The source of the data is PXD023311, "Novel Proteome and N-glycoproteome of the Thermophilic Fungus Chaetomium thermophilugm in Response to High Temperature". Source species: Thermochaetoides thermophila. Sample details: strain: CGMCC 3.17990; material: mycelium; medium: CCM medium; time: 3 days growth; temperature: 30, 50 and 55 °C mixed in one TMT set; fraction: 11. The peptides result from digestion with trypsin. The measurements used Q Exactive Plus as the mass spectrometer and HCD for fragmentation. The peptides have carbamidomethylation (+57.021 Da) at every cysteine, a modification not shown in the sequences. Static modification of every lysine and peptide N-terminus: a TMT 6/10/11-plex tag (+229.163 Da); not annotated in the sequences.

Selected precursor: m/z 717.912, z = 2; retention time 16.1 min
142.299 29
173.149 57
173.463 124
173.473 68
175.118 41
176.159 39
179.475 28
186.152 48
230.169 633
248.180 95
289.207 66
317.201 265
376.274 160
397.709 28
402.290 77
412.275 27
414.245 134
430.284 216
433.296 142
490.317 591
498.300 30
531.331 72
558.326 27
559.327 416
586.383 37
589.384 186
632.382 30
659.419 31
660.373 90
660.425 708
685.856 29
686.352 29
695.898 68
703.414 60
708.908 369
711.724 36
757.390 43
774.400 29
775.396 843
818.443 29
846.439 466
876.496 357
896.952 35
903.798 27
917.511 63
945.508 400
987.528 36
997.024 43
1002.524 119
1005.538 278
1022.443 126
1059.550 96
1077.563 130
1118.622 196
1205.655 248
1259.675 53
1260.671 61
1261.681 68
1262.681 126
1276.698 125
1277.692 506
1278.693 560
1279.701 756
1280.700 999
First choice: SLETN[Deamidated]AVGGK
Conf.: 99%
PTMs: deamidation on N5
Chemical formula: C56[13C]8H109N13[15N]2O21
Intensity explained: 59%
Cleavages seen: 9 of 9
Protein: Putative farnesyl pyrophosphate protein (CTHT_0028580, G0S7R8)
Organism: Chaetomium thermophilum
Neutral mass: 1433.809 Da
Order not shown by the fragments: none
Fragment assignments: tag ion at 230.169; a1 at 289.207; b1 at 317.201; y1 at 376.274; a2 at 402.290; b2-H2O at 412.275; b2 at 430.284; y2 at 433.296; y3 at 490.317; a3 at 531.331; b3 at 559.327; y4 at 589.384; a4 at 632.382; b4 at 660.373; y5 at 660.425; p-H2O^2+ at 708.908; b5-H2O at 757.390; b5 at 775.396; a6 at 818.443; b6 at 846.439; y7 at 876.496; a7 at 917.511; b7 at 945.508; y8-H2O at 987.528; b8 at 1002.524; y8 at 1005.538; b9 at 1059.550; y9 at 1118.622